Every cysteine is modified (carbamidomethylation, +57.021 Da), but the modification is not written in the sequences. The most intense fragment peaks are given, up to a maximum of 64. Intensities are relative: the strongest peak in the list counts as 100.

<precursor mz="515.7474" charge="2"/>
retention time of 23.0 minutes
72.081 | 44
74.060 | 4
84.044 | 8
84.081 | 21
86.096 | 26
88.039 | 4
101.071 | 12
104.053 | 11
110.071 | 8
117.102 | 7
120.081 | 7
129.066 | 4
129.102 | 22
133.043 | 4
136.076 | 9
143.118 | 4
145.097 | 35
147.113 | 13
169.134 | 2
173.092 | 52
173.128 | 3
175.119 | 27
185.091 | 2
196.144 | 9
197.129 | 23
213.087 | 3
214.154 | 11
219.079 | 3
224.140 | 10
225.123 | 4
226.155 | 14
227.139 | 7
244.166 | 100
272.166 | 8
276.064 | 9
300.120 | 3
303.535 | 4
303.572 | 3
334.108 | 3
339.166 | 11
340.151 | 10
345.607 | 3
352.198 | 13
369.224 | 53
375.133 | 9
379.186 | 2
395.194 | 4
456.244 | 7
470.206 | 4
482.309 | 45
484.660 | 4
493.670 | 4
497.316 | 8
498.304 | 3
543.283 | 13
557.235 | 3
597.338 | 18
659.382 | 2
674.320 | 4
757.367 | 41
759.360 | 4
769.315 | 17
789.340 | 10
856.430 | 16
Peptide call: QLDMSPDPK, probability 99%
PTMs: none
Precursor mass error: +0.1 ppm
Matched intensity: 41%
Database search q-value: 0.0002
Taxon: Homo sapiens
Order not shown by the fragments: Q1-L2, P6-D7
Ions assigned: y1 = 147.113 | y2 = 244.166 | y4 = 456.244 | y5 = 543.283 | y6 = 674.320 | y7 = 789.340 | y1-H2O = 129.102 | y2-H2O = 226.155 | y2-NH3 = 227.139 | b2-H2O = 224.140 | b2-NH3 = 225.123 | b3-H2O = 339.166 | b3-NH3 = 340.151 | b4-H2O = 470.206 | b5-H2O = 557.235 | b7-H2O = 769.315 | a1 = 101.071 | a2 = 214.154 | internal SPD = 300.120 | internal DMS = 334.108 | imm. Q-NH3 = 84.044 | imm. K-NH3 = 84.081 | imm. L/I = 86.096 | imm. D = 88.039 | imm. M = 104.053
Further peaks fit a co-eluting peptide: TAVCDIPPR [z=2] - b2 = 173.092 | y1 = 175.119 | y3 = 369.224 | y4 = 482.309 | y5 = 597.338 | y6 = 757.367 | y7 = 856.430

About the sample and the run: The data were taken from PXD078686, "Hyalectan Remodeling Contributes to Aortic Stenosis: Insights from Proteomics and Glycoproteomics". The sample derives from Homo sapiens. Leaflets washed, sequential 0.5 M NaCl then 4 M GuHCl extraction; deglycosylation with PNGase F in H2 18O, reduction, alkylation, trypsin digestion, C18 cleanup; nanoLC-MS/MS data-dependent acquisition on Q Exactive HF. The sample: material: aortic valve leaflet; extract: 4 M guanidine hydrochloride extract (core matrisome), deglycosylated. Enzymatic digestion was performed using trypsin. Instrument: Q Exactive HF (fragmentation by HCD).